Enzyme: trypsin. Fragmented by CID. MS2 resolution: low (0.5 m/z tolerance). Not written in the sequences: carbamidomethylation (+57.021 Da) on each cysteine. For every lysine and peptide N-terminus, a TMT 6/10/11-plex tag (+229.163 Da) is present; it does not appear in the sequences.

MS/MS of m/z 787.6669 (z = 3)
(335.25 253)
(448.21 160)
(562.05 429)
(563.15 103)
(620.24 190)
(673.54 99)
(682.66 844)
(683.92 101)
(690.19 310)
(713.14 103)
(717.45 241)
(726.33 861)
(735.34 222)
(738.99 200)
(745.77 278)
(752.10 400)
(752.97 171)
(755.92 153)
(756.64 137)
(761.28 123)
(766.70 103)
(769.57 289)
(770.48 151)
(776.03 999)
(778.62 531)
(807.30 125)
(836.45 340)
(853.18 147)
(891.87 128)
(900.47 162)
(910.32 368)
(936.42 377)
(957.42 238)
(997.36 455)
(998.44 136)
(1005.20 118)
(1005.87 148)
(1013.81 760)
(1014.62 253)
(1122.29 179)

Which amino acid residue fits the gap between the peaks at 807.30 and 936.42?
Spacing 129.12 -> glutamate (E), residue mass 129.04.

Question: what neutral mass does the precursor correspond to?
Subtract 1.00728 from the m/z and multiply the result by 3: 2359.979 Da.

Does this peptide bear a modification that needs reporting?
No reportable modification.

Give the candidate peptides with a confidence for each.
- CECQEGENQSGYQNLCR | 99%

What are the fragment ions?
335.25 [y2] | 448.21 [y3] | 562.05 [y4] | 690.19 [y5] | 853.18 [y6] | 910.32 [y7] | 997.36 [y8] | 620.24 [y10 2+] | 713.14 [y12 2+] | 807.30 [b4] | 936.42 [b5] | 1122.29 [b7] | 682.66 [b9 2+] | 726.33 [b10 2+] | 836.45 [b12 2+] | 900.47 [b13 2+] | 957.42 [b14 2+] | 1013.81 [b15 2+] | 717.45 [b10-H2O 2+] | 745.77 [b11-H2O 2+] | 998.44 [y8 M+1]